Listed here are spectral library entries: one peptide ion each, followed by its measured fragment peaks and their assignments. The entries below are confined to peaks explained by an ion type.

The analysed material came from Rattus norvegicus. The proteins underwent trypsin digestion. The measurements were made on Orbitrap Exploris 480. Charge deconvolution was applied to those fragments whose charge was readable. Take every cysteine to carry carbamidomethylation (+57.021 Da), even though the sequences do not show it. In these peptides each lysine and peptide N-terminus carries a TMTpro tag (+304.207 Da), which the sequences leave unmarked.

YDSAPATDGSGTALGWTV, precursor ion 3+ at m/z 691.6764
118.086	9 y1
136.076	7 immonium Y
141.102	8 int. AP-CO
159.091	49 immonium W
169.097	9 int. AP
173.092	2 int. AT
199.071	2 int. TD-H2O
201.123	11 y2-H2O
216.113	3 int. GW-CO
217.082	3 int. TD
219.134	26 y2
242.150	4 int. ALG
244.107	5 int. GW
252.134	5 int. PAT-H2O
270.144	7 int. PAT
303.128	1 int. GSGT
305.214	4 cleaved tag
345.155	2 int. GWT
385.171	6 int. PATD
468.276	8 b1
583.304	18 b2
642.340	3 a3
652.324	10 b3-H2O
670.335	37 b3
713.377	21 a4
723.362	10 b4-H2O
741.373	100 b4
838.427	2 b5
881.467	3 a6
909.462	12 b6
1010.510	2 b7
1125.541	2 b8
Probability: 0.99

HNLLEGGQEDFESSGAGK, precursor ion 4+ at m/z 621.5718
110.071	11 immonium H
120.080	100 immonium F
145.060	7 int. SG
186.087	8 int. GQ
216.097	2 int. SGA
221.639	5 b1++
226.163	2 y1++
227.066	4 int. ED-H2O
243.108	5 int. GGQ
245.076	3 int. ED
277.117	7 int. FE
305.214	9 cleaved tag
355.124	5 int. QED-H2O
372.150	5 int. EGGQ
373.134	2 int. QED
414.278	5 a1
442.272	24 b1
451.319	32 y1
508.340	94 y2
556.315	75 b2
579.376	15 y3
633.328	2 b9-NH3++
636.398	30 y4
641.404	32 a3
669.398	86 b3
723.430	10 y5
782.482	44 b4
810.461	5 y6
911.524	54 b5
968.544	15 b6
1025.568	28 b7
1153.625	20 b8
1282.665	7 b9
1380.674	19 b10-NH3
1397.692	37 b10
Probability: 0.99

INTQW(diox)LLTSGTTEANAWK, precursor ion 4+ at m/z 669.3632
159.092	39 immonium W
186.087	6 int. AN
212.102	2 int. TQ-H2O
230.113	4 int. TQ
231.098	4 int. TE
258.123	3 int. AW
302.135	2 int. TEA
305.214	10 cleaved tag
310.690	8 y2-NH3++
418.298	26 b1
451.320	100 y1
532.341	32 b2
615.377	14 b3-H2O
633.389	19 b3
637.399	65 y2
708.436	13 y3
761.447	36 b4
822.479	11 y4
893.515	6 y5
951.519	2 a5
979.515	74 b5
1092.601	16 b6
1205.684	10 b7
Probability: 0.90